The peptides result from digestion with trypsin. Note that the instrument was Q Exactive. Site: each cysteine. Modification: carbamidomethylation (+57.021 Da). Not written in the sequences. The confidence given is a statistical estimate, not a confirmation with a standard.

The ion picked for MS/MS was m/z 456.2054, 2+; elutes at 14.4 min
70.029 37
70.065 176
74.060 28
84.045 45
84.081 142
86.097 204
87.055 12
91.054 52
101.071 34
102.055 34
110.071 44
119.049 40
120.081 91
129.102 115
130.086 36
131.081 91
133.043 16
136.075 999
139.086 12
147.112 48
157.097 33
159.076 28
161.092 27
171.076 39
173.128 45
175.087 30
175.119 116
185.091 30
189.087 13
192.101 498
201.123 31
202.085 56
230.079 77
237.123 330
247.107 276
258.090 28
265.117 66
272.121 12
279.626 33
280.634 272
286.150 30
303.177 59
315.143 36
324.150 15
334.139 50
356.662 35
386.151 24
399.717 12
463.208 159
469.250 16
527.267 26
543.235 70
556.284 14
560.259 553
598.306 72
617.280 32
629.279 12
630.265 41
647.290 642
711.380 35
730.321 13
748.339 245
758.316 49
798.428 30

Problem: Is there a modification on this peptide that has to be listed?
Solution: The answer is no.

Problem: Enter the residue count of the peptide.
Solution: 7 residues long.

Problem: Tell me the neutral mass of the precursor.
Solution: 910.396 Da, from (m/z − 1.00728) × 2.

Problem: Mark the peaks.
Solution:
70.065,immonium P
74.060,immonium T
84.045,immonium Q-NH3
101.071,immonium Q
133.043,immonium C(cam)
136.075,immonium Y
157.097,internal SP-CO
161.092,internal TS-CO
171.076,internal TS-H2O
175.119,y1
185.091,internal SP
189.087,internal TS
237.123,a2
247.107,b2-H2O
258.090,internal PC
265.117,b2
272.121,y4-NH3²⁺
280.634,y4²⁺
286.150,y2-NH3
303.177,y2
315.143,y5-H2O²⁺
324.150,y5²⁺
334.139,b3-H2O
386.151,internal PCQ
463.208,y3
543.235,y4-NH3
560.259,y4
629.279,y5-H2O
630.265,y5-NH3
647.290,y5
730.321,y6-H2O
748.339,y6

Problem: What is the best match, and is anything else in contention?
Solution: YTSPCQR
Match confidence: high
Lower-ranked matches: nothing close

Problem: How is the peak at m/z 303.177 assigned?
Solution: mz=303.177; ion=y2; description=the last 2 residues (QR), charge 1+

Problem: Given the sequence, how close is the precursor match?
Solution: The expected m/z is 456.2056, making the error -0.5 ppm.

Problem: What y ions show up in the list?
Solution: y1, y2, y3, y4, y5 and y6.